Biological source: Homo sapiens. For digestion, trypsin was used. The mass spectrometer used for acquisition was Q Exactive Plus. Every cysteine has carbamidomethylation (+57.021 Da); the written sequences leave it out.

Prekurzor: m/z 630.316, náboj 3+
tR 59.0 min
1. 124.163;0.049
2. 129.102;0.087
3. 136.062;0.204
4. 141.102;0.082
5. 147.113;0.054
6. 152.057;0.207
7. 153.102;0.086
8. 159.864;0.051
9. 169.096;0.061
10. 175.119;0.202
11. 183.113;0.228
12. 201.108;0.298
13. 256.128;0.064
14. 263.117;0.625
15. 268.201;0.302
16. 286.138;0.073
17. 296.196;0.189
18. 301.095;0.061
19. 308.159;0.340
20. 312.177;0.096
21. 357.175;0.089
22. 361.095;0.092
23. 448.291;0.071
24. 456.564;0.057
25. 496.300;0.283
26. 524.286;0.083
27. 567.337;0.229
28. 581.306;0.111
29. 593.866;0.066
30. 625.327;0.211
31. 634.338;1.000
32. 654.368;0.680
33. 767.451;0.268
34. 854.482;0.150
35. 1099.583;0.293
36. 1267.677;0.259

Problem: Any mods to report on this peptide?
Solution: Yes, modified as follows: phosphorylation on S2.

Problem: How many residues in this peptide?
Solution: Length: 18 residues.

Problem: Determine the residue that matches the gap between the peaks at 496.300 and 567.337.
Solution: That is a gap of 71.037, so it matches alanine (A) (residue mass 71.037).

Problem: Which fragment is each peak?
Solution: y1 +R at 175.119 | y2 +H at 312.177 | y4 +AI at 496.300 | y5 +A at 567.337 | y6 +S at 654.368 | y7 +L at 767.451 | y8 +S at 854.482 | y11 +SGT at 1099.583 | y13 +PA at 1267.677 | y13(2+) at 634.338 | b2-H3PO4 at 183.113 | b3-H3PO4 at 296.196 | b5-H3PO4 at 524.286 | int. PA-CO at 141.102 | int. PA at 169.096 | int. PAS at 256.128

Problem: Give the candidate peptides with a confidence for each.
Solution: LS[+79.9663]LPMPASGTSLSAAIHR (prob. 99%)

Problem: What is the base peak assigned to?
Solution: The identity of the m/z 634.338 peak is y13(2+): the last 13 residues (PASGTSLSAAIHR), charge 2+.

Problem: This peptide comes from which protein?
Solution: Growth factor receptor-bound protein 7 (GRB7, Q14451), residues 410 to 427.

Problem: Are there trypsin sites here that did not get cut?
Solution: None.

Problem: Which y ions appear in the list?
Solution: y1, y2, y4, y5, y6, y7, y8, y11 and y13.